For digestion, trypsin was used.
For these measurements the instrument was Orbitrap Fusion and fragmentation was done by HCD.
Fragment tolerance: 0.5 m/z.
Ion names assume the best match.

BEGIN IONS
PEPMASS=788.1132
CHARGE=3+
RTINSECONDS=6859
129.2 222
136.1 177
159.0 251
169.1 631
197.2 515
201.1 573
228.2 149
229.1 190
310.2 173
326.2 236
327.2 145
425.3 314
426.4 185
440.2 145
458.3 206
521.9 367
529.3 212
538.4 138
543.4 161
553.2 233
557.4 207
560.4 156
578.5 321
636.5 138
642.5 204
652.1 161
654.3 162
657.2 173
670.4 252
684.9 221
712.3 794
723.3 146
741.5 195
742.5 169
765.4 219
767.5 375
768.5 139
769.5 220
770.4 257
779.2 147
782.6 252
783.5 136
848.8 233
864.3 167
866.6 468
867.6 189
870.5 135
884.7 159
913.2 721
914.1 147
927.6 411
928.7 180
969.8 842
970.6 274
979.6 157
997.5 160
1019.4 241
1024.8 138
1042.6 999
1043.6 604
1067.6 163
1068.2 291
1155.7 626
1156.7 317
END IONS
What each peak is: {"1042.6": "y9+", "969.8": "y18++", "712.3": "y20+++", "913.2": "y17++", "1155.7": "y10+", "1043.6": "y9+ iso1", "201.1": "a2+", "927.6": "y8+", "521.9": "y9++", "578.5": "y10++", "1156.7": "y10+ iso1", "425.3": "b4+", "1019.4": "y19++", "326.2": "b3+", "529.3": "y4+", "642.5": "y5+", "741.5": "y6+", "229.1": "b2+", "928.7": "y8+ iso1", "1067.6": "y20++", "652.1": "b13-H2O++", "884.7": "y16++", "538.4": "b5+", "870.5": "y7+"}
ID: DLPVLGADTIVILN[Deamidated]GEVLEKPR
Estimated confidence: 0.98
Explained intensity: 51%; Bond coverage: 12 of 21; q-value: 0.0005